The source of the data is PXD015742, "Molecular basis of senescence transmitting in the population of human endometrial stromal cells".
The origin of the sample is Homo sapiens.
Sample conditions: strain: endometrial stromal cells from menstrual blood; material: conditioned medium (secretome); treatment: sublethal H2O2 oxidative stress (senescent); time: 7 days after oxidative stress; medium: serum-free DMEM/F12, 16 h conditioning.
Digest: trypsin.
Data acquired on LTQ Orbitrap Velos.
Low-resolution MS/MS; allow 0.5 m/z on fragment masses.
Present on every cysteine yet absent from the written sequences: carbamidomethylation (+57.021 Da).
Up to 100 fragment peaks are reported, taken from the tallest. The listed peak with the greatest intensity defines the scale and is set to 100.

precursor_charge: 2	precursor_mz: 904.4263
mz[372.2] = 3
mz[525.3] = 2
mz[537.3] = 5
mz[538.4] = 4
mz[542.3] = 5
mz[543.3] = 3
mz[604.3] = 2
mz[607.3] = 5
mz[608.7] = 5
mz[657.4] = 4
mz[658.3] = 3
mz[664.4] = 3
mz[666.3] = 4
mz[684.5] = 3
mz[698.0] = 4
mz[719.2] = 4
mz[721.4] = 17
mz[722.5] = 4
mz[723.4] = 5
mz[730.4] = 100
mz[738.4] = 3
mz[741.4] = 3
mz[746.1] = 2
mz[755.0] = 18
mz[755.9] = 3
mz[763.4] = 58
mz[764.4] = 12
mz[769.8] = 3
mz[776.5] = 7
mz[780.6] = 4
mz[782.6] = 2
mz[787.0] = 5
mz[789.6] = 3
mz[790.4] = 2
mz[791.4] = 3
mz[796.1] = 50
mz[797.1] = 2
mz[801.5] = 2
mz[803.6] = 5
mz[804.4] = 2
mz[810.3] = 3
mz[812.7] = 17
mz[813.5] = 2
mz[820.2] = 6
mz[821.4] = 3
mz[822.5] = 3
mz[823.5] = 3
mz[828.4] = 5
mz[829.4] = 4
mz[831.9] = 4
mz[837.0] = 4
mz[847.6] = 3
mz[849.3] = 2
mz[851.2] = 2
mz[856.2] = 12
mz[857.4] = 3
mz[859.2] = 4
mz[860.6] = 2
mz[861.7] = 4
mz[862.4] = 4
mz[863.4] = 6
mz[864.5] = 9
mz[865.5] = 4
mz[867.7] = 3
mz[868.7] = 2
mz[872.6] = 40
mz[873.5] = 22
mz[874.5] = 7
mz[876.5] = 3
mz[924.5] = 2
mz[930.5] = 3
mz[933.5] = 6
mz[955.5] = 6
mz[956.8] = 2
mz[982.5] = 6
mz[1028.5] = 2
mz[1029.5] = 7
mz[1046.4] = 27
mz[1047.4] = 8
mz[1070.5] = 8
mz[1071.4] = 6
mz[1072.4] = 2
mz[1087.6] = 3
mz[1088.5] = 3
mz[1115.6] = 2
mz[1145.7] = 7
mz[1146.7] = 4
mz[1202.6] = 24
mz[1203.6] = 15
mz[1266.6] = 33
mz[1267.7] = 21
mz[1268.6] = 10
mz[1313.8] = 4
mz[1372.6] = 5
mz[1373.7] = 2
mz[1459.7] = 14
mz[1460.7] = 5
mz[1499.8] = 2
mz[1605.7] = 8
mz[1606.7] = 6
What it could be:
1) SPDNKPVWYGLDM(ox)NR 90%
Modifications: oxidation on M13 | Chemical formula: C79H118N22O25S | Error: +1.2 ppm | Cleavages seen: 8 of 14 | Precursor neutral mass: 1806.838 Da
Annotation: 525.3 (b5-NH3), 542.3 (b5), 664.4 (y5), 721.4 (y6), 722.5 (y6 M+1), 738.4 (b7), 755.0 (y12²⁺), 812.7 (y13²⁺), 924.5 (b8), 1087.6 (b9), 1266.6 (y10), 1267.7 (y10 M+1), 1372.6 (b12), 1373.7 (b12 M+1)